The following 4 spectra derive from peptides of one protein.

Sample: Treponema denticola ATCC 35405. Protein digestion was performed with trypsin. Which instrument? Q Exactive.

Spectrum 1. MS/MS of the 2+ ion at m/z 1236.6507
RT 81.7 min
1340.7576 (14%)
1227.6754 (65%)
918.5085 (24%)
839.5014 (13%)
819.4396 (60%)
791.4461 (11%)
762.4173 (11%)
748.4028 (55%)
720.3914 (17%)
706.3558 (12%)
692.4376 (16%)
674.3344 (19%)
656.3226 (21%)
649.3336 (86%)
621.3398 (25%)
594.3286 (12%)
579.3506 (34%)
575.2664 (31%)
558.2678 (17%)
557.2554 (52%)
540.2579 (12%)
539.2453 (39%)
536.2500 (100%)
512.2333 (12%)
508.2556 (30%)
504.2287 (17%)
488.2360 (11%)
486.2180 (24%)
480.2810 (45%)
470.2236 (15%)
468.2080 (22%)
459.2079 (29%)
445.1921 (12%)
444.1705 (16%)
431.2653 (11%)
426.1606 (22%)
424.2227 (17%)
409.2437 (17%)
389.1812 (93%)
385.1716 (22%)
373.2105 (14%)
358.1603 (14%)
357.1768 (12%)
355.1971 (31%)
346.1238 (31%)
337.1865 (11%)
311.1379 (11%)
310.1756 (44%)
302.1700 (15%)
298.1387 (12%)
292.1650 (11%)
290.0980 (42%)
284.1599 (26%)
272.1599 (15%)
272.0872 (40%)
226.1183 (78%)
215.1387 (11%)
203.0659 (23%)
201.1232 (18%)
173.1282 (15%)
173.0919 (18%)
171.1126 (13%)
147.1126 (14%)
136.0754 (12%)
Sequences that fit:
  SDSLTAVTDEIIPQYFIVAVYK	99%
Ions assigned: 147.11 -> y_1; 310.18 -> y_2; 409.24 -> y_3; 480.28 -> y_4; 579.35 -> y_5; 692.44 -> y_6; 839.50 -> y_7; 1227.68 -> y_10; 1340.76 -> y_11; 203.07 -> b_2; 290.10 -> b_3; 504.23 -> b_5; 575.27 -> b_6; 674.33 -> b_7; 292.17 -> y_2-H2O; 272.09 -> b_3-H2O; 385.17 -> b_4-H2O; 486.22 -> b_5-H2O; 557.26 -> b_6-H2O; 656.32 -> b_7-H2O; 272.16 -> int(TAV); 284.16 -> int(SLT-H2O); 302.17 -> int(SLT); 346.12 -> int(TDE); 358.16 -> int(DEI); 373.21 -> int(SLTA); 389.18 -> int(PQY); 424.22 -> int(YFI); 431.27 -> int(FIVA); 445.19 -> int(VTDE); 459.21 -> int(TDEI); 536.25 -> int(PQYF); 649.33 -> int(PQYFI); 748.40 -> int(PQYFIV); 136.08 -> imm. Y

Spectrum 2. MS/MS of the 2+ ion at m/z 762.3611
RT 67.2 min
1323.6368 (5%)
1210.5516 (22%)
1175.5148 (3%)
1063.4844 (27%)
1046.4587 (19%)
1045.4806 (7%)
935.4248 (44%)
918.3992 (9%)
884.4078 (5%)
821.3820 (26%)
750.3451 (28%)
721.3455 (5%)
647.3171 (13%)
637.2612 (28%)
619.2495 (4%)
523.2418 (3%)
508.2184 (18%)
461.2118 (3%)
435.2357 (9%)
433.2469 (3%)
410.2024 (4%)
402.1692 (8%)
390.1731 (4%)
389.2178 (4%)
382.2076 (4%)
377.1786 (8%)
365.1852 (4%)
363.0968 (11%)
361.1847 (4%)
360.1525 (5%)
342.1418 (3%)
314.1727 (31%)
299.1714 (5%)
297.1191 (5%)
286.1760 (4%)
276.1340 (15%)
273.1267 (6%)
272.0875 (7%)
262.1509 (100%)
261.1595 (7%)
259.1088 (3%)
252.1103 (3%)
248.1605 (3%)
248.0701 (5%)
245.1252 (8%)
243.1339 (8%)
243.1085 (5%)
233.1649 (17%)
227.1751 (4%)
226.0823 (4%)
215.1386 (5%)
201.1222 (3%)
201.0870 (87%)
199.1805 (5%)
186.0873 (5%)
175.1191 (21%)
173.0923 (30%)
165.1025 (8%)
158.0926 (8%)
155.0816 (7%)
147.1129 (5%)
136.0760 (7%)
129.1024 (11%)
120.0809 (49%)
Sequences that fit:
  AELFQNAIEMDSR	99%
Ions assigned: 175.12 -> y_1; 262.15 -> y_2; 377.18 -> y_3; 508.22 -> y_4; 637.26 -> y_5; 750.35 -> y_6; 821.38 -> y_7; 935.42 -> y_8; 1063.48 -> y_9; 1210.55 -> y_10; 1323.64 -> y_11; 201.09 -> b_2; 314.17 -> b_3; 158.09 -> y_1-NH3; 245.13 -> y_2-NH3; 360.15 -> y_3-NH3; 619.25 -> y_5-H2O; 918.40 -> y_8-NH3; 1045.48 -> y_9-H2O; 1046.46 -> y_9-NH3; 523.24 -> y_9-H2O++; 173.09 -> a_2; 286.18 -> a_3; 186.09 -> int(NA); 215.14 -> int(EL-CO); 233.16 -> int(LF-CO); 243.11 -> int(QN); 243.13 -> int(EL); 261.16 -> int(LF); 276.13 -> int(FQ); 299.17 -> int(NAI); 389.22 -> int(LFQ); 461.21 -> int(FQNA); 120.08 -> imm. F

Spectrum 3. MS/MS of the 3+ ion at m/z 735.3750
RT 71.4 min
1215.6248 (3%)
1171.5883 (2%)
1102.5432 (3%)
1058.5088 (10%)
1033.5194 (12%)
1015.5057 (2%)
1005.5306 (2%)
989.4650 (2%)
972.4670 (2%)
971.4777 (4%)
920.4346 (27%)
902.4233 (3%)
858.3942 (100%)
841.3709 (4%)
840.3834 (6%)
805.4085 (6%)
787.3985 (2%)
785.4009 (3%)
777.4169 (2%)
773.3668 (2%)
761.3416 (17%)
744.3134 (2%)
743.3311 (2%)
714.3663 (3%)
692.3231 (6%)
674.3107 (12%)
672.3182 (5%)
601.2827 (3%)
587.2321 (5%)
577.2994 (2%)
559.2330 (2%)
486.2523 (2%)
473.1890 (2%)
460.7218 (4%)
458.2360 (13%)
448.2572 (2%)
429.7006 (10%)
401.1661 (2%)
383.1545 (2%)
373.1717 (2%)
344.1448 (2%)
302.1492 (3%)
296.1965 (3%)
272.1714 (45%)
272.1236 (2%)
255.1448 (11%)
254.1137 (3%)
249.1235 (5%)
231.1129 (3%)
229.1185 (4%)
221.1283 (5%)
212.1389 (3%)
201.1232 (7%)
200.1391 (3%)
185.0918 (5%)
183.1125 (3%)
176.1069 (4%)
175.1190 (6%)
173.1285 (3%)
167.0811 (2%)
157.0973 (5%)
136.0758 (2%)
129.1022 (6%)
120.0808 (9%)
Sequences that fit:
  FTAKEDIDLLSIPSSEGEPR	99%
Ions assigned: 175.12 -> y_1; 272.17 -> y_2; 458.24 -> y_4; 674.31 -> y_6; 761.34 -> y_7; 858.39 -> y_8; 429.70 -> y_8++; 971.48 -> y_9; 1058.51 -> y_10; 1171.59 -> y_11; 249.12 -> b_2; 448.26 -> b_4; 577.30 -> b_5; 692.32 -> b_6; 805.41 -> b_7; 920.43 -> b_8; 460.72 -> b_8++; 1033.52 -> b_9; 1015.51 -> b_19++; 255.14 -> y_2-NH3; 743.33 -> y_7-H2O; 744.31 -> y_7-NH3; 840.38 -> y_8-H2O; 841.37 -> y_8-NH3; 231.11 -> b_2-H2O; 302.15 -> b_3-H2O; 787.40 -> b_7-H2O; 902.42 -> b_8-H2O; 1215.62 -> b_11-H2O; 221.13 -> a_2; 777.42 -> a_7; 1005.53 -> a_9; 157.10 -> int(PS-CO); 167.08 -> int(PS-H2O); 173.13 -> int(LS-CO); 183.11 -> int(LS-H2O); 185.09 -> int(PS); 200.14 -> int(AK); 201.12 -> int(LS); 229.12 -> int(DI); 254.11 -> int(PSS-H2O); 272.12 -> int(PSS); 344.14 -> int(DID); 373.17 -> int(KED); 401.17 -> int(PSSE); 473.19 -> int(EDID); 486.25 -> int(KEDI); 587.23 -> int(PSSEGE); 120.08 -> imm. F

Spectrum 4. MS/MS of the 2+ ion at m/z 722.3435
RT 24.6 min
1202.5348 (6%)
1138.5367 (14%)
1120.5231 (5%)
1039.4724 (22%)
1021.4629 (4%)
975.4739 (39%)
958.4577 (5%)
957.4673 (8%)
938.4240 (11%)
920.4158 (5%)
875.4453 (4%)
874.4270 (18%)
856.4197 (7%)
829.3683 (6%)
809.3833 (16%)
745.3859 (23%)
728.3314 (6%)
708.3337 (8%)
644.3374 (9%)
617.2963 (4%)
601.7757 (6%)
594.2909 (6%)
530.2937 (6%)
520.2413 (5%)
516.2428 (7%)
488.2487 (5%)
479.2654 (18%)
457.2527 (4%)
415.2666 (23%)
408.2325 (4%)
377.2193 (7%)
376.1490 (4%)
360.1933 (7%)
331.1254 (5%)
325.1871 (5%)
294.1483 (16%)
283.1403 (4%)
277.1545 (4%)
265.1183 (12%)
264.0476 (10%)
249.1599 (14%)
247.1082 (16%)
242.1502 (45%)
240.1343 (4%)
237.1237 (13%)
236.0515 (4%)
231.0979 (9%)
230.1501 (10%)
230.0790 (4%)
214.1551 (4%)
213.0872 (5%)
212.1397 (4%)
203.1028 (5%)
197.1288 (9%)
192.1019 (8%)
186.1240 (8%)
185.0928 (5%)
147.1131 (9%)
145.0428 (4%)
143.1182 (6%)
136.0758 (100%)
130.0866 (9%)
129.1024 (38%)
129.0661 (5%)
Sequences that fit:
  AGLYTETNDGKM[Oxidation]K	99%
Ions assigned: 147.11 -> y_1; 294.15 -> y_2; 479.27 -> y_4; 594.29 -> y_5; 708.33 -> y_6; 809.38 -> y_7; 938.42 -> y_8; 1039.47 -> y_9; 520.24 -> y_9++; 1202.53 -> y_10; 601.78 -> y_10++; 129.07 -> b_2; 242.15 -> b_3; 129.10 -> y_1-H2O; 130.09 -> y_1-NH3; 230.15 -> y_2-CH4SO; 415.27 -> y_4-CH4SO; 530.29 -> y_5-CH4SO; 644.34 -> y_6-CH4SO; 745.39 -> y_7-CH4SO; 874.43 -> y_8-CH4SO; 920.42 -> y_8-H2O; 975.47 -> y_9-CH4SO; 1021.46 -> y_9-H2O; 1138.54 -> y_10-CH4SO; 488.25 -> b_5-H2O; 617.30 -> b_6-H2O; 214.16 -> a_3; 186.12 -> int(GK); 203.10 -> int(TE-CO); 213.09 -> int(TE-H2O); 230.08 -> int(ND); 231.10 -> int(TE); 237.12 -> int(YT-CO); 247.11 -> int(YT-H2O); 249.16 -> int(LY-CO); 265.12 -> int(YT); 277.15 -> int(LY); 331.13 -> int(TND); 136.08 -> imm. Y

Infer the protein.
Lipoprotein (TDE_2390, Q73JM7).

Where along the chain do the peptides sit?
AGLYTETNDGKMK (66-78), SDSLTAVTDEIIPQYFIVAVYK (144-165), AELFQNAIEMDSR (227-239), FTAKEDIDLLSIPSSEGEPR (273-292).

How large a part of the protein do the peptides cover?
covered=68; length=347 residues; coverage=20%